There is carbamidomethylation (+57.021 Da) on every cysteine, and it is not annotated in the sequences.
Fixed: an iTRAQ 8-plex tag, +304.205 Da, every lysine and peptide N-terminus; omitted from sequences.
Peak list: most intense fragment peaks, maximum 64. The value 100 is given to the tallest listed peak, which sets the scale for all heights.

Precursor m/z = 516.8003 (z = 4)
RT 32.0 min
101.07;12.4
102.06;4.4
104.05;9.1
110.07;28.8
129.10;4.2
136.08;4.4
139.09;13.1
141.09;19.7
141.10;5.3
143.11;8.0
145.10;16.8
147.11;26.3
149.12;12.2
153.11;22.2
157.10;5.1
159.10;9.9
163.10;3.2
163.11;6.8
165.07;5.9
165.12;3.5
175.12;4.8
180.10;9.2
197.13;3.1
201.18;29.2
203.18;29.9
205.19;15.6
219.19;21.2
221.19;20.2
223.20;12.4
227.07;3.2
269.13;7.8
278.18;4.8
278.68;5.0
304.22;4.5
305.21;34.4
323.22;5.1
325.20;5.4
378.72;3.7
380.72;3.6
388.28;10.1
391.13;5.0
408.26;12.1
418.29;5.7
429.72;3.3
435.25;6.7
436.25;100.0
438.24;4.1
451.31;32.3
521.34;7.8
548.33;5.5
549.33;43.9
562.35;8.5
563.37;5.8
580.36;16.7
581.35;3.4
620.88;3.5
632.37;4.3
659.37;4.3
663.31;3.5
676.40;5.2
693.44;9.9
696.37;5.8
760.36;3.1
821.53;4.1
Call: MIM[Oxidation]QDKLEK - 0.99
Monoisotopic mass: 2063.1887 Da; Precursor error: -8.0 ppm; Bond coverage: 8 of 8; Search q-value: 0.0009; Neutral mass: 2063.172 Da; Order taken from the database: none
Fragment matches:
101.07;12.4 Imm-Q
102.06;4.4 Imm-E
104.05;9.1 Imm-M
110.07;28.8 ?
129.10;4.2 ?
136.08;4.4 ?
139.09;13.1 ?
141.09;19.7 ?
141.10;5.3 ?
143.11;8.0 ?
145.10;16.8 ?
147.11;26.3 ?
149.12;12.2 ?
153.11;22.2 ?
157.10;5.1 ?
159.10;9.9 ?
163.10;3.2 ?
163.11;6.8 ?
165.07;5.9 ?
165.12;3.5 ?
175.12;4.8 ?
180.10;9.2 ?
197.13;3.1 ?
201.18;29.2 ?
203.18;29.9 ?
205.19;15.6 ?
219.19;21.2 ?
221.19;20.2 ?
223.20;12.4 ?
227.07;3.2 ?
269.13;7.8 ?
278.18;4.8 ?
278.68;5.0 ?
304.22;4.5 ?
305.21;34.4 tag ion
323.22;5.1 ?
325.20;5.4 ?
378.72;3.7 ?
380.72;3.6 ?
388.28;10.1 ?
391.13;5.0 int. M[Oxidation]QD
408.26;12.1 a1
418.29;5.7 ?
429.72;3.3 ?
435.25;6.7 ?
436.25;100.0 b1
438.24;4.1 ?
451.31;32.3 y1
521.34;7.8 a2
548.33;5.5 ?
549.33;43.9 b2
562.35;8.5 y2-H2O
563.37;5.8 y4^2+
580.36;16.7 y2
581.35;3.4 ?
620.88;3.5 y5^2+
632.37;4.3 b3-CH4SO
659.37;4.3 ?
663.31;3.5 ?
676.40;5.2 y6-NH3^2+
693.44;9.9 y3
696.37;5.8 b3
760.36;3.1 ?
821.53;4.1 ?

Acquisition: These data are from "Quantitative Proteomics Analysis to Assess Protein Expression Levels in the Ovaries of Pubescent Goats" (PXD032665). This sample is of Capra hircus origin. Sample conditions: strain: Anhui white goat; material: ovary; itraq mix: prepubertal and pubertal ovaries. Peptides were generated by digestion with trypsin. The mass spectrometer was Q Exactive HF.